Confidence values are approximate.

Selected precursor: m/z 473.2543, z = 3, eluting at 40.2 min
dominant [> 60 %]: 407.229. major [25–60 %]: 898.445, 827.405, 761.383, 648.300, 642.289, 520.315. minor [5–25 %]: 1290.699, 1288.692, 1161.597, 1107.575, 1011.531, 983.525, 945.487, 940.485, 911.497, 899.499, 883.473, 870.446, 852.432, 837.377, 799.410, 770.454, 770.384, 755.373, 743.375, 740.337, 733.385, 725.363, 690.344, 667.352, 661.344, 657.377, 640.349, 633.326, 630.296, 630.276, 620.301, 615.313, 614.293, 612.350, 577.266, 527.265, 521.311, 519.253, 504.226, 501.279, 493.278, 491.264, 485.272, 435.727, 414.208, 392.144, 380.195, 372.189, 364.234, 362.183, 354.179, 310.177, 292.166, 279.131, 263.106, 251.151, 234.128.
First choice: AGKDFELHIPYK (prob. 99%)
Monoisotopic mass: 1416.7402 Da | Error: +0.6 ppm | Matched intensity: 60% | Precursor neutral mass: 1416.741 Da
Fragment annotation:
m/z 251.151: int. LH
m/z 263.106: int. DF
m/z 292.166: y2-H2O+
m/z 310.177: y2+
m/z 354.179: b4-H2O+
m/z 362.183: int. ELH-H2O
m/z 364.234: int. LHI
m/z 372.189: b4+
m/z 380.195: int. ELH
m/z 392.144: int. DFE
m/z 407.229: y3+
m/z 491.264: a5+
m/z 493.278: int. ELHI
m/z 519.253: b5+
m/z 520.315: y4+
m/z 527.265: int. FELH
m/z 620.301: a6+
m/z 630.296: b6-H2O+
m/z 640.349: y5-NH3+
m/z 648.300: b6+
m/z 657.377: y5+
m/z 733.385: a7+
m/z 743.375: b7-H2O+
m/z 761.383: b7+
m/z 770.454: y6+
m/z 870.446: a8+
m/z 898.445: b8+
m/z 899.499: y7+
m/z 1011.531: b9+
m/z 1161.597: y9+

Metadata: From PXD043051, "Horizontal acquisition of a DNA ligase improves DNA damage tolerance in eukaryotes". Organism(s): Adineta vaga. Cleaved with trypsin. The instrument in this experiment was timsTOF Pro.